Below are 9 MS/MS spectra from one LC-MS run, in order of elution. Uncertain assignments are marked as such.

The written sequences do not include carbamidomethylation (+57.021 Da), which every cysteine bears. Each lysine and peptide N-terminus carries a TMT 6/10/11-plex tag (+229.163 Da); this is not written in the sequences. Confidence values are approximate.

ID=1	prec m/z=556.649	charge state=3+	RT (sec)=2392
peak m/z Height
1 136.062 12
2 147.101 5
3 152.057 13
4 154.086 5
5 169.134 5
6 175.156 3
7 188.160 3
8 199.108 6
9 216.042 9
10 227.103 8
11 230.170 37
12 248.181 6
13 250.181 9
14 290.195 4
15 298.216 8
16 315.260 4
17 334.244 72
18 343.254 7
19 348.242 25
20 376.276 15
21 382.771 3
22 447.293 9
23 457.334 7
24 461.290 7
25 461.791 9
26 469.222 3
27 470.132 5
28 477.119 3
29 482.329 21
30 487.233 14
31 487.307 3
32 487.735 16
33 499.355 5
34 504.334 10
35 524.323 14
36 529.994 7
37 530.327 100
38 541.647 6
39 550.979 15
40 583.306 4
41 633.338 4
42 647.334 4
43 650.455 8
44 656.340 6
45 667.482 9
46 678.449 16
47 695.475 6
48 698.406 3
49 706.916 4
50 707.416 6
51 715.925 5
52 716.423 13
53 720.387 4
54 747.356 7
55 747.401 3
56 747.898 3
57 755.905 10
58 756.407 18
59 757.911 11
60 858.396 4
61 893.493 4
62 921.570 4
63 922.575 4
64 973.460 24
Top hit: IRPVPEY[+79.9663]QK
Reliability: near certain, 99%
Monoisotopic mass: 1666.9213 Da; Cleavages seen: 6 of 8
Peak annotations: 230.17 whole tag | 348.24 b_4++ | 973.46 y_5 | 482.33 b_2-NH3 | 487.74 y_5++ iso1 | 678.45 b_4-NH3 | 376.28 y_1 | 487.23 y_5++ | 504.33 y_2 | 250.18 b_2++ | 216.04 imm Y(ph) | 667.48 a_4 | 343.25 b_1 | 461.29 b_6++ | 695.48 b_4 | 499.36 b_2 | 470.13 internal PEY[+79.9663] | 858.40 y_4-H2O | 922.58 b_6 iso1 | 921.57 b_6 | 290.20 b_3-NH3++ | 315.26 a_1 | 487.31 y_2-NH3

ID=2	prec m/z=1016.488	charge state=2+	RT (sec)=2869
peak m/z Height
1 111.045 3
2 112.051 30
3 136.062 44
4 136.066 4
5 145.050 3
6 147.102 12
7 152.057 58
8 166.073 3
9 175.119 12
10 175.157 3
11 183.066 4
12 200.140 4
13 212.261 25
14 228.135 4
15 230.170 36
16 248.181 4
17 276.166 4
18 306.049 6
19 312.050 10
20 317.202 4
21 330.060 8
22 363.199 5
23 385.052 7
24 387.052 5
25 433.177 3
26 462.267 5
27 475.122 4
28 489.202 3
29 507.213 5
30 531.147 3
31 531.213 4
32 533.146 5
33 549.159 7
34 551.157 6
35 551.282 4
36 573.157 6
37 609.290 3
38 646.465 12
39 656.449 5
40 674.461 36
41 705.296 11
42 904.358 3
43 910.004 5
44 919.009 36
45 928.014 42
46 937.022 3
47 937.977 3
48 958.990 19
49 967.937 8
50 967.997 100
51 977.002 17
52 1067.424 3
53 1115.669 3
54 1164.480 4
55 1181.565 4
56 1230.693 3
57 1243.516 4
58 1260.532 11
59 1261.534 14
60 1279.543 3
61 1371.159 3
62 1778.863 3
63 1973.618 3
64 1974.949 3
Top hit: SKPPYT[+79.9663]DY[+79.9663]VSTR
Reliability: toss-up, 60%
Competing matches: SKPPY[+79.9663]TDY[+79.9663]VSTR, long shot, 25%
Peak annotations, assuming the first: 230.17 whole tag | 674.46 b_2 | 1261.53 y_10-H3PO4 iso1 | 646.47 a_2 | 175.12 y_1 | 705.30 y_5 | 1260.53 y_10-H3PO4 | 363.20 y_3 | 656.45 b_2-H2O | 462.27 y_4 | 276.17 y_2 | 317.20 b_1

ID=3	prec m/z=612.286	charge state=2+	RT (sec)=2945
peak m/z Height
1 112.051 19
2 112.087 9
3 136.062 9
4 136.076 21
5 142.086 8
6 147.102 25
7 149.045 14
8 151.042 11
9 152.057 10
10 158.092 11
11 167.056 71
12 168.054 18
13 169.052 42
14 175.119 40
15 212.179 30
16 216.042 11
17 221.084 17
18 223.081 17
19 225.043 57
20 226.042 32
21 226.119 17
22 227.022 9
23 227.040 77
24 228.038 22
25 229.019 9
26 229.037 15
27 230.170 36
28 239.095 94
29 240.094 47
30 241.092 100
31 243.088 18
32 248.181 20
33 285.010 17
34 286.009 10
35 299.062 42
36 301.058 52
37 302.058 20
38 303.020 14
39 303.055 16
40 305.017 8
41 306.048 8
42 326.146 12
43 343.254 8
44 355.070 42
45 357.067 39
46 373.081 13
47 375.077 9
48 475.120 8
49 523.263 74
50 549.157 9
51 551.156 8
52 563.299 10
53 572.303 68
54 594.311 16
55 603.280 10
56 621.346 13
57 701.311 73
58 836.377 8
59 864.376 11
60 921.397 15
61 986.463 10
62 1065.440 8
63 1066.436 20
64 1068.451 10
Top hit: LY[+79.9663]DYGQR
Reliability: near certain, 99%
Monoisotopic mass: 1222.5586 Da; Cleavages seen: 5 of 6
Peak annotations: 523.26 y_4 | 701.31 b_3 | 175.12 y_1 | 230.17 whole tag | 136.08 imm Y | 921.40 b_5 | 158.09 y_1-NH3 | 216.04 imm Y(ph) | 864.38 b_4 | 563.30 precursor-H3PO4++ | 603.28 precursor-H2O++ | 112.09 imm R-NH3 | 836.38 a_4 | 343.25 b_1

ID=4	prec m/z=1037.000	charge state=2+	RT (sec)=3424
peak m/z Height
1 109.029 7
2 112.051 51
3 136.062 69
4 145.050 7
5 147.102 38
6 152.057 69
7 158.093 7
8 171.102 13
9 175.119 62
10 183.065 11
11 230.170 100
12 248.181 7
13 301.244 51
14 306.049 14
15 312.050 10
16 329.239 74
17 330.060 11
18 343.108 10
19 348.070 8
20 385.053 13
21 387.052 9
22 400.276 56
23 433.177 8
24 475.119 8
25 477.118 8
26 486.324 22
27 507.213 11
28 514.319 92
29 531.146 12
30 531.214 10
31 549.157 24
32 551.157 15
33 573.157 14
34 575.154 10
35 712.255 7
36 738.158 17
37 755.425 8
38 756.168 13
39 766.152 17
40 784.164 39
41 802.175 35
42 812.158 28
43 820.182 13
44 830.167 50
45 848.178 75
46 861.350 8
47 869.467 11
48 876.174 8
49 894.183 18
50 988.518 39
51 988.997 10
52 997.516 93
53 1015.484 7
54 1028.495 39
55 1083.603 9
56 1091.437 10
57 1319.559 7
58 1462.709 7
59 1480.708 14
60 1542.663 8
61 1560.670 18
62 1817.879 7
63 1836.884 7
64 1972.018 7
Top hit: VANPSGNLTETY[+79.9663]VQDR
Reliability: very likely, 95%
Monoisotopic mass: 2071.9779 Da; Cleavages seen: 9 of 15
Peak annotations: 230.17 whole tag | 514.32 b_3 | 329.24 b_1 | 175.12 y_1 | 400.28 b_2 | 301.24 a_1 | 486.32 a_3 | 869.47 b_7 | 1091.44 y_8 | 1083.60 b_9 | 861.35 y_6 | 755.43 b_6 | 158.09 y_1-NH3

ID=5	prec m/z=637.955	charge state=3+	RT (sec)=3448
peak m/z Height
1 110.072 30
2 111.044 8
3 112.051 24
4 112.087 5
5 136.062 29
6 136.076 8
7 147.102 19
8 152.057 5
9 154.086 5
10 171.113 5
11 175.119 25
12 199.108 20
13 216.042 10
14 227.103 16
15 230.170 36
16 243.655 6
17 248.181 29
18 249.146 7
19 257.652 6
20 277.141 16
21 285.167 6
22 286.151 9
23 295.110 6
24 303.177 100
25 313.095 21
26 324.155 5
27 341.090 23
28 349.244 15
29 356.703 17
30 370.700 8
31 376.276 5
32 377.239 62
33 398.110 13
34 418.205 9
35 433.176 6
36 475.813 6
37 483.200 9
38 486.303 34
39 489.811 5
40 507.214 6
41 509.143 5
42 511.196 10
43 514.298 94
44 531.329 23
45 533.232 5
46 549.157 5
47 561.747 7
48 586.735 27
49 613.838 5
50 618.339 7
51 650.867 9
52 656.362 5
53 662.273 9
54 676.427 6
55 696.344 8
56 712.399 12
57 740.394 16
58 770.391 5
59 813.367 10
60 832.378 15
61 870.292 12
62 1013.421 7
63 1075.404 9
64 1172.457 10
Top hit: FHPEPY[+79.9663]GLEDDQR
Reliability: near certain, 99%
Monoisotopic mass: 1910.8403 Da; Cleavages seen: 10 of 12
Peak annotations: 303.18 y_2 | 514.30 b_2 | 377.24 b_1 | 230.17 whole tag | 486.30 a_2 | 110.07 imm H | 586.74 y_9++ | 175.12 y_1 | 341.09 internal PY[+79.9663] | 313.10 internal PY[+79.9663]-CO | 199.11 internal PE-CO | 740.39 b_4 | 227.10 internal PE | 832.38 y_7 | 349.24 a_1 | 398.11 internal PY[+79.9663]G | 712.40 a_4 | 1172.46 y_9 | 216.04 imm Y(ph) | 511.20 internal PY[+79.9663]GL | 662.27 y_5 | 418.21 y_3 | 1075.40 y_8 | 286.15 y_2-NH3 | 370.70 b_4++ | 136.08 imm Y | 285.17 y_2-H2O | 257.65 b_2++ | 533.23 y_4 | 324.16 internal PEP | 112.09 imm R-NH3 | 171.11 internal GL

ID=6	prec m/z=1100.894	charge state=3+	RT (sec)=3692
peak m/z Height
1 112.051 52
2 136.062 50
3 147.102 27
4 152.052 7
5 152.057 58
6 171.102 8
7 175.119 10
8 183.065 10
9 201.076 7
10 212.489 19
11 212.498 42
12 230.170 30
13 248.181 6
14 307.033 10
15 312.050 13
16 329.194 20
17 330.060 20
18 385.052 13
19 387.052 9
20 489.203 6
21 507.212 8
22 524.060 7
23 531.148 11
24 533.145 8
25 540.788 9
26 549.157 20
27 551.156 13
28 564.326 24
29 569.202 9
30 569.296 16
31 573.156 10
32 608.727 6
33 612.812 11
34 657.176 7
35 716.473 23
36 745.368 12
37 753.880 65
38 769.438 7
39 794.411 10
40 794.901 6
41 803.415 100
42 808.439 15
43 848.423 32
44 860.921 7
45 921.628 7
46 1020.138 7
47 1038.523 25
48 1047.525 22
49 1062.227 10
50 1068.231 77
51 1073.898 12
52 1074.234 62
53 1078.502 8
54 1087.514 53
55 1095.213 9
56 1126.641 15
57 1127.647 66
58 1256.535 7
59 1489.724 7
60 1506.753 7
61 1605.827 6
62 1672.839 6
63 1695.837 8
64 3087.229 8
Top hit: EKPAQDPLY[+79.9663]DVPNASGGQAGGPQRPGR
Reliability: very likely, 90%
Monoisotopic mass: 3299.6454 Da; Cleavages seen: 10 of 26
Peak annotations: 803.42 y_17++ | 1068.23 precursor-H3PO4+++ | 1127.65 b_6 | 753.88 y_16++ | 1087.51 y_21++ | 848.42 b_10++ | 230.17 whole tag | 564.33 b_6++ | 716.47 b_2 | 329.19 y_3 | 569.30 y_12++ | 745.37 y_16-NH3++ | 612.81 y_13++ | 794.41 y_17-H2O++ | 175.12 y_1 | 1095.21 precursor-NH3+++ | 540.79 y_11++ | 569.20 internal DPLY[+79.9663] | 1695.84 b_10 | 1078.50 y_21-H2O++ | 1506.75 y_16 | 1489.72 y_16-NH3 | 860.92 y_18++ | 1605.83 y_17 | 794.90 y_17-NH3++

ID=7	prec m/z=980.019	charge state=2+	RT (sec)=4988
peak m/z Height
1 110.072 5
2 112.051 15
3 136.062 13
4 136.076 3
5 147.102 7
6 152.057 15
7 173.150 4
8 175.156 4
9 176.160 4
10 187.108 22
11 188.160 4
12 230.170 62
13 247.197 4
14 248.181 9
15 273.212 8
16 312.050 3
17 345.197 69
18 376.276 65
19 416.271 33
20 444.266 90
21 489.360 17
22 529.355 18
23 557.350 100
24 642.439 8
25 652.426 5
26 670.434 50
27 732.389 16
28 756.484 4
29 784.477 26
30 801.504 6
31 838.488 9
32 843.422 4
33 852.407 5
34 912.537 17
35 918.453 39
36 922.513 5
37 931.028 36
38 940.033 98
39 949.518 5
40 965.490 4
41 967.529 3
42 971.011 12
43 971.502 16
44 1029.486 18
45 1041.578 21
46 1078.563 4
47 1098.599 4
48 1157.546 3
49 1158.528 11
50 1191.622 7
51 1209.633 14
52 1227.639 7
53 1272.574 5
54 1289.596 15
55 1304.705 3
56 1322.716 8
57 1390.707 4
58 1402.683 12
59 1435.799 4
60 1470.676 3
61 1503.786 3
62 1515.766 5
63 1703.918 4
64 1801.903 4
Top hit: DVIINQEGEY[+79.9663]IK
Reliability: near certain, 99%
Monoisotopic mass: 1958.0168 Da; Cleavages seen: 11 of 11
Peak annotations: 557.35 b_3 | 444.27 b_2 | 345.20 b_1 | 376.28 y_1 | 230.17 whole tag | 670.43 b_4 | 918.45 y_5 | 931.03 precursor-H3PO4++ | 416.27 a_2 | 784.48 b_5 | 1041.58 b_7 | 1029.49 y_6-H2O | 529.36 a_3 | 489.36 y_2 | 912.54 b_6 | 971.50 precursor-NH3++ | 732.39 y_3 | 1289.60 y_8 | 1209.63 b_9-H2O | 971.01 precursor-H2O++ | 1402.68 y_9 | 1158.53 y_7-NH3 | 642.44 a_4 | 1227.64 b_9 | 1272.57 y_8-NH3 | 1515.77 y_10 | 652.43 b_4-H2O | 756.48 a_5 | 1098.60 b_8 | 843.42 y_4-H2O | 136.08 imm Y | 1157.55 y_7-H2O | 1470.68 b_10

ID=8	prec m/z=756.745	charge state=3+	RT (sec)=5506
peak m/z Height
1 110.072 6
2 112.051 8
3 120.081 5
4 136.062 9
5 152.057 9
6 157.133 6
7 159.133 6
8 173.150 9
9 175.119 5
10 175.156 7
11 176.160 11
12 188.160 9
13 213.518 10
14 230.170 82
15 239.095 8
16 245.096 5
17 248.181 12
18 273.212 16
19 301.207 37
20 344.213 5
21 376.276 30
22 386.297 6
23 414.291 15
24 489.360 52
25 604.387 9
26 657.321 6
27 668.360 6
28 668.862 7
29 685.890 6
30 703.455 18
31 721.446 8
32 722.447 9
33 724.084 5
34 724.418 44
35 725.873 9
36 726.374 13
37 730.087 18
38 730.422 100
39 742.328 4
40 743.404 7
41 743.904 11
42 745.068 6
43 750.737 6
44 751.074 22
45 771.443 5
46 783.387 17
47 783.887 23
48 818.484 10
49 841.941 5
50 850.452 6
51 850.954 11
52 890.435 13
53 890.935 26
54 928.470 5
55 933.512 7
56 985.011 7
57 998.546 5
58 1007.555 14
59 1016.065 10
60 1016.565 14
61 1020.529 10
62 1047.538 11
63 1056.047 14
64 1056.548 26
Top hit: AIY[+79.9663]SSFKDDVDLK
Reliability: near certain, 99%
Monoisotopic mass: 2267.2059 Da; Cleavages seen: 9 of 12
Peak annotations: 230.17 whole tag | 489.36 y_2 | 301.21 b_1 | 376.28 y_1 | 890.94 b_11++ iso1 | 783.89 b_9++ iso1 | 751.07 precursor-NH3+++ | 703.46 y_4 | 783.39 b_9++ | 273.21 a_1 | 414.29 b_2 | 726.37 b_8++ iso1 | 890.44 b_11++ | 818.48 y_5 | 604.39 y_3 | 725.87 b_8++ | 933.51 y_6 | 668.86 b_7++ iso1 | 750.74 precursor-H2O+++ | 657.32 b_3 | 386.30 a_2 | 668.36 b_7++ | 120.08 imm F | 724.08 precursor-H3PO4+++

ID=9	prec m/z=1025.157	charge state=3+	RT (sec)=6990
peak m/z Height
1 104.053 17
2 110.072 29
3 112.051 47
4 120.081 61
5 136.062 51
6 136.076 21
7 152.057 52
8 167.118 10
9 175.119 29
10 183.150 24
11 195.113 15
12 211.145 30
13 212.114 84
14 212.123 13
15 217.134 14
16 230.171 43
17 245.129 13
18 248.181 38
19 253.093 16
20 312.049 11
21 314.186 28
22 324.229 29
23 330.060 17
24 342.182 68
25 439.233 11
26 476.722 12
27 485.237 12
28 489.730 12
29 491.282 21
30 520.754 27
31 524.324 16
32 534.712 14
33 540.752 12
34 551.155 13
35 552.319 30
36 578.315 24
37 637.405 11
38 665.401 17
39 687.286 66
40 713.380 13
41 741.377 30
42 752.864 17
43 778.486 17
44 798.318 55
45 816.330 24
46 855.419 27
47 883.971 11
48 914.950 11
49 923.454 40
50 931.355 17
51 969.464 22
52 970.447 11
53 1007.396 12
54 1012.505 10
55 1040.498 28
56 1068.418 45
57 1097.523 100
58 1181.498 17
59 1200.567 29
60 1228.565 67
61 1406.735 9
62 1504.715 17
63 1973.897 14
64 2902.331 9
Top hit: FNSYNNAGMPPFPIIIHDEPTY[+79.9663]AR
Reliability: near certain, 99%
Monoisotopic mass: 3072.4408 Da; Cleavages seen: 15 of 23
Peak annotations: 1097.52 b_8 | 342.18 internal PPF | 1228.57 b_9 | 687.29 y_5 | 120.08 imm F | 798.32 y_6-H2O | 1068.42 y_8 | 230.17 whole tag | 923.45 y_15++ | 552.32 internal PPFPI | 211.15 internal PI | 741.38 b_4 | 110.07 imm H | 175.12 y_1 | 324.23 internal PII | 1200.57 a_9 | 1040.50 b_7 | 855.42 b_5 | 183.15 internal PI-CO | 816.33 y_6 | 578.32 b_3 | 969.46 b_6 | 136.08 imm Y | 491.28 b_2 | 665.40 internal PPFPII | 104.05 imm M | 752.86 y_12++ | 1504.72 y_12 | 931.36 y_7 | 1181.50 y_9 | 253.09 internal HD | 195.11 internal PP | 534.71 y_8++ | 217.13 internal PF-CO | 245.13 internal PF | 713.38 a_4 | 439.23 internal PPFP | 167.12 internal PP-CO | 1012.51 a_7

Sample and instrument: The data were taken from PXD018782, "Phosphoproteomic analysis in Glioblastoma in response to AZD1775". The sample was sourced from Homo sapiens. Recorded for this sample: strain: patient-derived xenograft line GBM22; material: glioblastoma xenograft tumour tissue; health: glioblastoma; method: TMT6plex labelling. The sample was digested using trypsin. Fragmentation used: HCD.